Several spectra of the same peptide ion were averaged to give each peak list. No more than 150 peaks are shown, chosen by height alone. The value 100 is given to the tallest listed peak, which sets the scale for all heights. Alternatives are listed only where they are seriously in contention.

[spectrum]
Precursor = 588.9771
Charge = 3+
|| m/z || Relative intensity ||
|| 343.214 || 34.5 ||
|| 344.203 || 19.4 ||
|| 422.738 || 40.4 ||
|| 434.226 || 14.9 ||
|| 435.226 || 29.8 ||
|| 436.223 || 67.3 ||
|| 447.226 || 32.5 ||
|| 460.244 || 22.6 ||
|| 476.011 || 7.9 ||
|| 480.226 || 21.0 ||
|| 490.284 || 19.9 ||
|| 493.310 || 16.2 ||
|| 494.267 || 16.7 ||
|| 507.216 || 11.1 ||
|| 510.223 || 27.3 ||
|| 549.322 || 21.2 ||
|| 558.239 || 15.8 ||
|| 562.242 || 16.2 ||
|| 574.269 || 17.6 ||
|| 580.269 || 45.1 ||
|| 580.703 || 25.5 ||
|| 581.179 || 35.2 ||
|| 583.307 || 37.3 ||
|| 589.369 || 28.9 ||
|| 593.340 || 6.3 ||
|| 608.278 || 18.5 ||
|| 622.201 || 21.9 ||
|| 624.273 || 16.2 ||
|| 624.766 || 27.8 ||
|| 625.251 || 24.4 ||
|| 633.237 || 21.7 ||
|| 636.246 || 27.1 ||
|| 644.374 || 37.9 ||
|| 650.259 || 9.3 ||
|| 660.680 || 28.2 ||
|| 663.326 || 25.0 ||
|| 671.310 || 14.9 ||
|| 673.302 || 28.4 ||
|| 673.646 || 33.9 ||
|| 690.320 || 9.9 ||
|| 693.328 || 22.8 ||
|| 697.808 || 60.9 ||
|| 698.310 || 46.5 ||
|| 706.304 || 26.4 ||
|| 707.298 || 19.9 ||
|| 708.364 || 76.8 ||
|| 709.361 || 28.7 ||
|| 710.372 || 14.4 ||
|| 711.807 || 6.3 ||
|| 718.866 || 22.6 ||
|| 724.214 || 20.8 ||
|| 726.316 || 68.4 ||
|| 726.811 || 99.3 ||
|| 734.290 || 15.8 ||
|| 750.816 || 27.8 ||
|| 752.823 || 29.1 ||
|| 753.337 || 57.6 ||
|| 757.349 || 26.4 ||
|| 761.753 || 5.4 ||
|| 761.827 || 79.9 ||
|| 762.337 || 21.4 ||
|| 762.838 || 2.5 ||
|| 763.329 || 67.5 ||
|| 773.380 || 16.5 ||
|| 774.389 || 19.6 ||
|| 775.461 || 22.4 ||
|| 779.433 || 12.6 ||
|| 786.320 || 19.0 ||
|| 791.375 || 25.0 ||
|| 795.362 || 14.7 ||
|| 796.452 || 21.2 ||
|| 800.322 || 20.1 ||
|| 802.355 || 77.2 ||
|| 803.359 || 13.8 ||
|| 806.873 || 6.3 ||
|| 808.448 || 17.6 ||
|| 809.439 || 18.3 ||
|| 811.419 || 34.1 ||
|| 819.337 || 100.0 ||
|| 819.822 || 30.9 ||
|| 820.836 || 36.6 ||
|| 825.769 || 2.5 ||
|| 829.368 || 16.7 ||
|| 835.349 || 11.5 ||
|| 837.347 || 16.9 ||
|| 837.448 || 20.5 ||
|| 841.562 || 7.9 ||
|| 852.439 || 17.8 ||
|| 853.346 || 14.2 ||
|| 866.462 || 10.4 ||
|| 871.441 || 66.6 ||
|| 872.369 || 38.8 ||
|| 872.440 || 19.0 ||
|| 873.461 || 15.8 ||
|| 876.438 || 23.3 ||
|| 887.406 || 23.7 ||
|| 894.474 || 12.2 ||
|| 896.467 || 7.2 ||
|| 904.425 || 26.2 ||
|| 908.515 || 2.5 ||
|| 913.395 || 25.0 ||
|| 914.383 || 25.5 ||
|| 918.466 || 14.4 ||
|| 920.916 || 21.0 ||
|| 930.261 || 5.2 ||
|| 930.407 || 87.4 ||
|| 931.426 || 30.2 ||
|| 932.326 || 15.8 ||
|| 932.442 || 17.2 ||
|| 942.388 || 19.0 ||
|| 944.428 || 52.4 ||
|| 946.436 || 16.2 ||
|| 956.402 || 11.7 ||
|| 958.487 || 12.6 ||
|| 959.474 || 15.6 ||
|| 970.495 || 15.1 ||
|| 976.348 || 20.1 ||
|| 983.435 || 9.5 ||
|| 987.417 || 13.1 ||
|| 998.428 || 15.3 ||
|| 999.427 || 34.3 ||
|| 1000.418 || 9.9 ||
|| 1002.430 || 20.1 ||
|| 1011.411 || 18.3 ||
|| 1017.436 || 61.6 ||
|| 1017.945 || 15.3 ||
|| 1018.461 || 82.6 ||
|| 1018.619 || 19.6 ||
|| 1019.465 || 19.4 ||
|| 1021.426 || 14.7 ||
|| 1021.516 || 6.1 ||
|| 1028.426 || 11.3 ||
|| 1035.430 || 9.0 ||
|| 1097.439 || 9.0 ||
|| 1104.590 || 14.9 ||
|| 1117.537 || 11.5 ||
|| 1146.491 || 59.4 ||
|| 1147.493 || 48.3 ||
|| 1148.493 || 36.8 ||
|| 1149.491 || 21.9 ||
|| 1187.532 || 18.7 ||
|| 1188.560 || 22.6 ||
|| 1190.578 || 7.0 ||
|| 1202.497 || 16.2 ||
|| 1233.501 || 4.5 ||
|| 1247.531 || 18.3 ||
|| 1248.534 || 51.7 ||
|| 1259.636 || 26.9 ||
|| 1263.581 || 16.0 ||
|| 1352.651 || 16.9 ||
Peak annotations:
| m/z | ion |
|---|---|
| 436.223 | y7^2+ |
| 494.267 | b4 |
| 593.340 | b5 |
| 708.364 | b6 |
| 709.361 | b6 M+1 |
| 710.372 | b6 M+2 |
| 774.389 | y6 |
| 871.441 | y7 |
| 872.440 | y7 M+1 |
Sequence: KFAFVDVSPEELQQK 90%
Modified residues: none | Molecular formula: C81H125N19O25 | Share of listed intensity explained: 8% | Bond coverage: 5 of 14 | Order not fixed by the main ion series: K1-F4, V7-S8, E10-K15

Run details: Biological source: Zea mays. MS/MS fragmentation: CID.